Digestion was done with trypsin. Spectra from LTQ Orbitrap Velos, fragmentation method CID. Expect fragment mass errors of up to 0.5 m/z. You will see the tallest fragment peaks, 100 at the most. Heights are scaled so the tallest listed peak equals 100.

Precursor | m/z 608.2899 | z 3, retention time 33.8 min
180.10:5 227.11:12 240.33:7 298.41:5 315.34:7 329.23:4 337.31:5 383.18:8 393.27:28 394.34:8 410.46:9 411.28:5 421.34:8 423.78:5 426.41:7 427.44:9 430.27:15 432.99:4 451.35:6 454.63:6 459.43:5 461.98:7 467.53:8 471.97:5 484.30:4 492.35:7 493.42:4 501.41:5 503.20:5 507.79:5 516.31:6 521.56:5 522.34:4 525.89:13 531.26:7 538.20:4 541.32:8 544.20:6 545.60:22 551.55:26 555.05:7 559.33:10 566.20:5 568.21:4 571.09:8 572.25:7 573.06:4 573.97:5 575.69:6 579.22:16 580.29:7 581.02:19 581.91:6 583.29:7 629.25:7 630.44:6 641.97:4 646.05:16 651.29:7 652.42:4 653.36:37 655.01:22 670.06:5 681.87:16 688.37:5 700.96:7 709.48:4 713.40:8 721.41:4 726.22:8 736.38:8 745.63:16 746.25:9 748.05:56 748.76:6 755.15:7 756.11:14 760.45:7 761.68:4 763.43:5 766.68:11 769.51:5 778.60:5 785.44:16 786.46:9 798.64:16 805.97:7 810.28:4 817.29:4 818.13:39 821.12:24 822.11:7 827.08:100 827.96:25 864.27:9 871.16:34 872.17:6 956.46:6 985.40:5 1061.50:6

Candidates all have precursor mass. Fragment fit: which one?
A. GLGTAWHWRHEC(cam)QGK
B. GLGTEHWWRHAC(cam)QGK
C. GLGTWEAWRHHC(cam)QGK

C

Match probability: 99%
Interpreted peaks:
b4+: 329.23
y5+: 629.25
y10++: 655.01
b12++: 746.25
y11++: 748.05
y12++: 798.64
y13-H2O++: 818.13
y13++: 827.08